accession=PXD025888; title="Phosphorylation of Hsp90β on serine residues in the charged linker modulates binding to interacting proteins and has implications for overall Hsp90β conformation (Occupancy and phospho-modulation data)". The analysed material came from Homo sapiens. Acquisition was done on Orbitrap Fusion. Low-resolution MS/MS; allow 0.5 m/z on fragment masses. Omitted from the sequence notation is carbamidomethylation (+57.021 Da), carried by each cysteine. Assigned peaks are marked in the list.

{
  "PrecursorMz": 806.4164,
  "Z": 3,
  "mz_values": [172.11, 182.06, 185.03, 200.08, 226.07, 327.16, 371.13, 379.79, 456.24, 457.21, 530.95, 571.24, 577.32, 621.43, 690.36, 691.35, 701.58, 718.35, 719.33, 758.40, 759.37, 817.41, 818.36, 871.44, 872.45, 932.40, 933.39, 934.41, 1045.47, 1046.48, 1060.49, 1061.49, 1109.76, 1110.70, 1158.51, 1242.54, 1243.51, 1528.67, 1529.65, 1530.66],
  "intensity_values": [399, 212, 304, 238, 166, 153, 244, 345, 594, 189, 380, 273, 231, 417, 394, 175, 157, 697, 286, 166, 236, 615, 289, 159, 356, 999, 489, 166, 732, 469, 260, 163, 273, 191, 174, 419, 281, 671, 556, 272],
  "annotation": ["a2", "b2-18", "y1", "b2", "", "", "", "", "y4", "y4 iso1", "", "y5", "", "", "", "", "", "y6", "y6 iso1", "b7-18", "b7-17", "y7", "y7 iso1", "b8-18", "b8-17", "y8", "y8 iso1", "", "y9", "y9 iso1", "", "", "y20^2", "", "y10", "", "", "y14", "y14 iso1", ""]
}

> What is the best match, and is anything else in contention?
QAPQTIHLPSGEILDVFDAAER[+10.0083]
Confidence: 0.99
Other possibilities: none in contention

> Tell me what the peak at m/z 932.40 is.
The signal at m/z 932.40 corresponds to y8, namely the last 8 residues (DVFDAAER), charge 1+.